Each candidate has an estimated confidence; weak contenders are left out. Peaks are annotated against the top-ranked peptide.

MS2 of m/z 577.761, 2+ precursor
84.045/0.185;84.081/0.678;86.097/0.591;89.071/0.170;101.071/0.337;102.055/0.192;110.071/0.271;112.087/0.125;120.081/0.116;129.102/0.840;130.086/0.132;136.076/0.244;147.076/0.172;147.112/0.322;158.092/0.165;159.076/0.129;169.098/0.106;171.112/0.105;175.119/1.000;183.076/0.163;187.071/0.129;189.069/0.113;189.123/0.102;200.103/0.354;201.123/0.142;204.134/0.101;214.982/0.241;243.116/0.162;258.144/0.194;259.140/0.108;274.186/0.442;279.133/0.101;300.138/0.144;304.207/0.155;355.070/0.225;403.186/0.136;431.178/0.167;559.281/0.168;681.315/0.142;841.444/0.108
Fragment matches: 147.112 [y1 +K], 200.103 [b2 +AQ], 129.102 [y1-18], 130.086 [y1-17], 183.076 [b2-17], 84.045 [immonium Q-17], 84.081 [immonium K-17], 101.071 [immonium Q], 120.081 [immonium F]
Assignment: AQFVTC(cm)GQDK
Match confidence: 60%
Next best: something unlisted (prob. 40%)

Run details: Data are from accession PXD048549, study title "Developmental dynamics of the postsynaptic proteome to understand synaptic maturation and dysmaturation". The study's record names Callithrix jacchus and Mus musculus. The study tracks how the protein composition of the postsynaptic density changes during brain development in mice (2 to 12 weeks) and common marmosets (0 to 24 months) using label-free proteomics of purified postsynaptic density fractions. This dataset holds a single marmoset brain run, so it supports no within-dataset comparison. Proteins were digested with trypsin. Precursors were fragmented using HCD; instrument: Q Exactive HF-X.